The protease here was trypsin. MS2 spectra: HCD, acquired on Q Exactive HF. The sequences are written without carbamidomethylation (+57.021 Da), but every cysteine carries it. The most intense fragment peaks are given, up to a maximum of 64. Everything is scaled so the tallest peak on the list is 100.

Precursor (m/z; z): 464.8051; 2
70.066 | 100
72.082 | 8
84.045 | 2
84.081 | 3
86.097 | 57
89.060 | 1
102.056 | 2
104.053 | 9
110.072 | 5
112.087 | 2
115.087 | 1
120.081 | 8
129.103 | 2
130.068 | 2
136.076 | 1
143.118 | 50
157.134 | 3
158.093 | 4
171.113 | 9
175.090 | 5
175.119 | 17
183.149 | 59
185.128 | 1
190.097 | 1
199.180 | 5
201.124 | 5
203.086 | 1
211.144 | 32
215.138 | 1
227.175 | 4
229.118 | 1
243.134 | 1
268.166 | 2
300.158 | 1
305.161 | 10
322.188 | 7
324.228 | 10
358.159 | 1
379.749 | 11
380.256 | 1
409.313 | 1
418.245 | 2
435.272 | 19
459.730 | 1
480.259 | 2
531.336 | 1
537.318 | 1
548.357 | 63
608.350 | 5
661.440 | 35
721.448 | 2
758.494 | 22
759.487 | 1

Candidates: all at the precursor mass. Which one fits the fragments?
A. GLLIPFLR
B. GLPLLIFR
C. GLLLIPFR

Answer: B, GLPLLIFR. Totals of matched b and y ions: 5 for A, 9 for B and 5 for C.

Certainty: 99%
Annotated peaks: imm(P) 70.066; y4 548.357; internal LP-CO 183.149; imm(L/I) 86.097; a2 143.118; y5 661.440; internal LP 211.144; y6 758.494; y3 435.272; y1 175.119; y6++ 379.749; y2-NH3 305.161; internal LPL 324.228; b2 171.113; imm(F) 120.081; y2 322.188; internal LL-CO 199.180; internal LL 227.175; y1-NH3 158.093; y3-NH3 418.245; b3 268.166; imm(R-NH3) 112.087